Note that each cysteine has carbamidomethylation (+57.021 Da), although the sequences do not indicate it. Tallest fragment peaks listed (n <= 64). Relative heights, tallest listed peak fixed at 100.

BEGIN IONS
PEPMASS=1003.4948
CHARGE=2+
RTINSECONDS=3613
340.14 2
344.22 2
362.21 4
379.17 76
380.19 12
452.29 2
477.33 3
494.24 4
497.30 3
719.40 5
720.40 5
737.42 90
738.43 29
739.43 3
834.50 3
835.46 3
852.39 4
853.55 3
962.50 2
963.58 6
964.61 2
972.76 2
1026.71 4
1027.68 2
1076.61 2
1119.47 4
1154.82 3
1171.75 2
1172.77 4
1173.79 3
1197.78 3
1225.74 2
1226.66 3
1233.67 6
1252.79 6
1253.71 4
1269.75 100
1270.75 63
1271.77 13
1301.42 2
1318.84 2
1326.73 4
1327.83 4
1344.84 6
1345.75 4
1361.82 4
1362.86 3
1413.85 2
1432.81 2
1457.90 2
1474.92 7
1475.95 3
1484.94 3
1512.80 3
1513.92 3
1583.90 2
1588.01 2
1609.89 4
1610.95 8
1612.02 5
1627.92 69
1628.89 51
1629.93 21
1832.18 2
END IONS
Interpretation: no reliable match

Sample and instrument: organism=Ovis aries. Conditions of this sample: strain: Ile-de-France; material: granulosa cells from preovulatory follicles; fraction: gel band 2. Proteolytic enzyme: trypsin. Measured on LTQ Orbitrap Velos. Fragment m/z values are accurate only to about 0.5.